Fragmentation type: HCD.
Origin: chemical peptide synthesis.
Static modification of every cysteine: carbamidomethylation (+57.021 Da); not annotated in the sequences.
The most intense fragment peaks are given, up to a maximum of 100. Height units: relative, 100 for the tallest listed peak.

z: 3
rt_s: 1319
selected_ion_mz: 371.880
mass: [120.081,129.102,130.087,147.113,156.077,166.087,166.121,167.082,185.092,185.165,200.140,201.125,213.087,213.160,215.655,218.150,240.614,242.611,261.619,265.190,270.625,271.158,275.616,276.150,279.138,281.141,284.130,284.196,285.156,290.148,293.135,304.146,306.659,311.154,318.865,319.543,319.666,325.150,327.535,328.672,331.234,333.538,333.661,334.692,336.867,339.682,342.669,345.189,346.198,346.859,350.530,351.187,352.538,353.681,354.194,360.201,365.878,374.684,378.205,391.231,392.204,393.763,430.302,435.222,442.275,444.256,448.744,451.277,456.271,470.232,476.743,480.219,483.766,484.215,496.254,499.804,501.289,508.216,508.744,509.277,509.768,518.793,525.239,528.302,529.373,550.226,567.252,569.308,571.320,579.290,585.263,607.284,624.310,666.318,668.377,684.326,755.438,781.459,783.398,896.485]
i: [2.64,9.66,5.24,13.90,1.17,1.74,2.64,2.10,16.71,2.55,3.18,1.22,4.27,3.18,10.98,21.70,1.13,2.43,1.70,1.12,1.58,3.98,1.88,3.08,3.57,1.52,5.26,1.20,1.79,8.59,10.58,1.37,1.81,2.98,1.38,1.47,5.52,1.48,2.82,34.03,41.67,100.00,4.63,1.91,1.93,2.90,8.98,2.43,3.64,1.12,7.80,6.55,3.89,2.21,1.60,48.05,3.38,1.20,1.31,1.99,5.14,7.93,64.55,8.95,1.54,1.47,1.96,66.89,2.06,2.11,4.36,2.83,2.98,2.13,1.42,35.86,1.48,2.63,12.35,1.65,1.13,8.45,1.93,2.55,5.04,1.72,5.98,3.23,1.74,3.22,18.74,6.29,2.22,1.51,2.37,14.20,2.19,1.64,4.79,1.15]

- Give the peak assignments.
  y1-H2O: 129.102
y1-NH3: 130.087
y1: 147.113
y3 2+: 166.121
a2: 185.092
int. VL-CO: 185.165
y2-H2O: 200.140
y2-NH3: 201.125
b2: 213.087
int. VL: 213.160
y4 2+: 215.655
y2: 218.150
b4 2+: 242.611
y5 2+: 265.190
b5-H2O 2+: 284.130
int. VLA: 284.196
b5 2+: 293.135
y3: 331.234
y9 3+: 333.538
b6-H2O 2+: 333.661
b6 2+: 342.669
parent-H2O 3+: 365.878
b7 2+: 392.204
y7 2+: 393.763
y4: 430.302
y8-H2O 2+: 442.275
b8 2+: 448.744
y8 2+: 451.277
b4: 484.215
y9 2+: 499.804
y5: 529.373
b5-H2O: 567.252
int. PDRTV: 569.308
b5: 585.263
b6-H2O: 666.318
int. PDRTVV: 668.377
b6: 684.326
b7: 783.398
b8: 896.485

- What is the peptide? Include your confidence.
  1) DPDRTVVLAK | almost certain